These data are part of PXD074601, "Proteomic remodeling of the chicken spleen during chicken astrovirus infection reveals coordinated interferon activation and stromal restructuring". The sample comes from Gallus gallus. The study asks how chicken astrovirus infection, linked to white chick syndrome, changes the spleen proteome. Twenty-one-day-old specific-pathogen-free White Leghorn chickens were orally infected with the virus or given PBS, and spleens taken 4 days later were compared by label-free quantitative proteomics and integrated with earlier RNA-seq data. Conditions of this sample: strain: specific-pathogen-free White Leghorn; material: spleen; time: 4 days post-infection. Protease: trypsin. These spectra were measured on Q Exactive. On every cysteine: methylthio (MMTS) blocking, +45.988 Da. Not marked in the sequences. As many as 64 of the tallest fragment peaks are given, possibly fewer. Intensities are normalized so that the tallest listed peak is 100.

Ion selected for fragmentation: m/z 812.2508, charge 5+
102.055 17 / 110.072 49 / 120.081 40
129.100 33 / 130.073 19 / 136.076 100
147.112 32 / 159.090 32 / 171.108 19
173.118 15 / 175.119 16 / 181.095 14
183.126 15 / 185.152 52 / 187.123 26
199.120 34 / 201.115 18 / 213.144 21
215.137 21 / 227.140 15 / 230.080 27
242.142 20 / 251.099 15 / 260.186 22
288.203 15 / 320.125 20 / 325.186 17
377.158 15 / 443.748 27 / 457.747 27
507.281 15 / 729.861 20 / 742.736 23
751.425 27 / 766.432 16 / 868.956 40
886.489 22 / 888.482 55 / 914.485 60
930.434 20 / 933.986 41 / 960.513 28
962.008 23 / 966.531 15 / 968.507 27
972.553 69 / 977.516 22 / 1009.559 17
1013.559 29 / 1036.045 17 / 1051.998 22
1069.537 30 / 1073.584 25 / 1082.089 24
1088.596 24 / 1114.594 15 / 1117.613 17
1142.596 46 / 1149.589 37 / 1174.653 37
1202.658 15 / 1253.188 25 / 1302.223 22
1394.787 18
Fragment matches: 147.112: y1, 1394.787: y12, 766.432: y13++, 1082.089: y19++, 1117.613: y20++, 1202.658: y22++, 1253.188: y23++, 972.553: y27+++, 751.425: b7, 914.485: b8, 457.747: b8++, 1013.559: b9, 507.281: b9++, 1142.596: b10, 1073.584: b20++, 888.482: b25+++, 886.489: a8, 1114.594: a10, 102.055: Imm-E, 110.072: Imm-H, 120.081: Imm-F, 136.076: Imm-Y
Proposed sequence: VINRPGNYVEPTIVTGLAHNAPIVHTETFAPILYVLK
Match probability: 90%
Competing matches: -
Share of listed intensity explained: 43%
Bonds covered: 12 of 36
Source protein: Alpha-aminoadipic semialdehyde dehydrogenase (ALDH7A1, A0A8V0X4A6)
Species: Gallus gallus
Neutral mass: 4056.218 Da
Residues the ladder does not order: V1-N7, P11-V14, G16-L17, H19-N20, A21-V24, T26-L36